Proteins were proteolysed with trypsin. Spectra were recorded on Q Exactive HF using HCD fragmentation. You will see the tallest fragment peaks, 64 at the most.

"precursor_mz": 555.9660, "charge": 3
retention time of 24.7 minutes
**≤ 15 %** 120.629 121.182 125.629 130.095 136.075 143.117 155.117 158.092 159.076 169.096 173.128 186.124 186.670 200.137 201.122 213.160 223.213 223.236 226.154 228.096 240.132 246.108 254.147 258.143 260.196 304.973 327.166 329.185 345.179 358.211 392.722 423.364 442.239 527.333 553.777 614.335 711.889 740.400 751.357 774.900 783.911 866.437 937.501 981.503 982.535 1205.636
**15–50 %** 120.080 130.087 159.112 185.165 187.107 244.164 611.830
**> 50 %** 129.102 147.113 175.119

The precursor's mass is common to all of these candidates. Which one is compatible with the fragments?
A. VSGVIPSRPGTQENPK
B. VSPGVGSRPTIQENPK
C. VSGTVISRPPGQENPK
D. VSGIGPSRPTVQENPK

The answer is C, VSGTVISRPPGQENPK. Count the b and y ions that match: 7 for A, 6 for B, 10 for C and 7 for D.

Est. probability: 99%
Peaks accounted for: 129.102 is y1-H2O | 130.087 is y1-NH3 | 147.113 is y1 | 159.112 is a2 | 169.096 is b2-H2O | 187.107 is b2 | 226.154 is y2-H2O | 228.096 is int. SGT-H2O | 240.132 is int. GTV-H2O | 244.164 is y2 | 246.108 is int. SGT | 258.143 is int. GTV | 327.166 is b4-H2O | 345.179 is b4 | 358.211 is y3 | 611.830 is y11^2 | 711.889 is y13^2 | 740.400 is y14^2 | 774.900 is y15-H2O^2 | 783.911 is y15^2 | 866.437 is y8 | 1205.636 is y11-NH3